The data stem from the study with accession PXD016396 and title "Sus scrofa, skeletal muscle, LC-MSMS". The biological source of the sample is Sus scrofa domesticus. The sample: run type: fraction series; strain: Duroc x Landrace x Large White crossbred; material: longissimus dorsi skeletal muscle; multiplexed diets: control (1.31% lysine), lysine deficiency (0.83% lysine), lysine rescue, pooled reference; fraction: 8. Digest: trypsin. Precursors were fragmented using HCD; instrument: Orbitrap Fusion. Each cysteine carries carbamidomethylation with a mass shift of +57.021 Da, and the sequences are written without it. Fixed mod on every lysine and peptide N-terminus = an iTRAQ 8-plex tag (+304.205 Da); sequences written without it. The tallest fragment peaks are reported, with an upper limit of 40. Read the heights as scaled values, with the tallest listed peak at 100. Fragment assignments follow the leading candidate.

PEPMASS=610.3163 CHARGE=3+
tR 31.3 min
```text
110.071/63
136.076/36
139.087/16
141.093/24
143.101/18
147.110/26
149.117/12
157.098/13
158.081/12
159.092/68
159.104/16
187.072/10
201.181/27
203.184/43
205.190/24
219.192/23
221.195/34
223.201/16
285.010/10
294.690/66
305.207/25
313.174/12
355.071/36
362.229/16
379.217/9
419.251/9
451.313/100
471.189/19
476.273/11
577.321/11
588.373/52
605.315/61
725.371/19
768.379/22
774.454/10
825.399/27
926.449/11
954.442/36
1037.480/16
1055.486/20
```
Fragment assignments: 110.071 is Imm-H; 136.076 is Imm-Y; 159.092 is Imm-W; 187.072 is int. GE; 294.690 is y(2)^2+; 362.229 is b(1); 379.217 is y(3)-NH3^2+; 419.251 is b(2); 451.313 is y(1); 476.273 is b(3); 577.321 is a(4); 588.373 is y(2); 605.315 is b(4); 768.379 is b(5); 774.454 is y(3); 825.399 is b(6); 926.449 is a(7); 954.442 is b(7); 1037.480 is b(8)-H2O; 1055.486 is b(8)
Sequences that fit:
1) GGGEYGETWHK - 0.99
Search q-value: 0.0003
Measured neutral mass: 1827.927 Da